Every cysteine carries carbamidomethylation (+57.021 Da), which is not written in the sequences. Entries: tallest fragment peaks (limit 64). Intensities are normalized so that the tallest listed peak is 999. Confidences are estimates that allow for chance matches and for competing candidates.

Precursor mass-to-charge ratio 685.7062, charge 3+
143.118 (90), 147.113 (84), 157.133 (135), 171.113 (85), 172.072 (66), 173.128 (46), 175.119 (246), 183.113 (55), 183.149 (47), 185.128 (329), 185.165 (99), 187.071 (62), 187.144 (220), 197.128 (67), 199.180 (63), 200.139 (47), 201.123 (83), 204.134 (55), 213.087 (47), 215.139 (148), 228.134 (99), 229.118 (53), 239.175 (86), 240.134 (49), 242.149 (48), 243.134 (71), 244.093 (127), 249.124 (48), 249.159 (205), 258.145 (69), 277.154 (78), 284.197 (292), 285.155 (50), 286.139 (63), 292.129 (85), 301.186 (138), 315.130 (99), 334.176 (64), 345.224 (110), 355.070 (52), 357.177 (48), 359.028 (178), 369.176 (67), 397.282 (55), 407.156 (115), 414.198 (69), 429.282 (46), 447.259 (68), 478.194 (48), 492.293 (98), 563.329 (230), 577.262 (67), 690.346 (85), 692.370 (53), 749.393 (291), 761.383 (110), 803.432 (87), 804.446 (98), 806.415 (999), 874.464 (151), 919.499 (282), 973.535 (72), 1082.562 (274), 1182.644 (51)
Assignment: IAVIYGADAVYIGGEAFGLR (confident)
Chemical formula: C96H147N23O27
Mass error: +6.4 ppm
Matched intensity: 66%
Bonds covered: 14 of 19
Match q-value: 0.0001
Organism: Roseburia intestinalis
Precursor neutral mass: 2054.097 Da
Annotation: 143.118 int(AV-28), 157.133 a2, 171.113 int(AV), 175.119 y1, 185.128 b2, 187.071 int(AD), 228.134 int(IGG), 244.093 int(GAD), 249.159 int(IY-28), 277.154 int(IY), 284.197 b3, 286.139 int(DAV), 292.129 int(YGA), 315.130 int(GADA), 334.176 int(IYG), 345.224 y3, 357.177 int(ADAV), 397.282 b4, 407.156 int(YGAD), 447.259 int(AVIY), 492.293 y4, 563.329 y5, 692.370 y6, 749.393 y7, 803.432 b8, 806.415 y8, 874.464 b9, 919.499 y9, 973.535 b10, 1082.562 y10

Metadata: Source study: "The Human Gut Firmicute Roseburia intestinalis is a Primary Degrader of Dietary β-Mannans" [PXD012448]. The sample derives from Roseburia intestinalis L1-82. Sample details: strain: L1-82; genome: PRJNA30005; medium: YCFA with 0.5% glucose; time: mid-exponential phase. Digestion protease: trypsin. The spectra come from Q Exactive, and fragmentation was by HCD.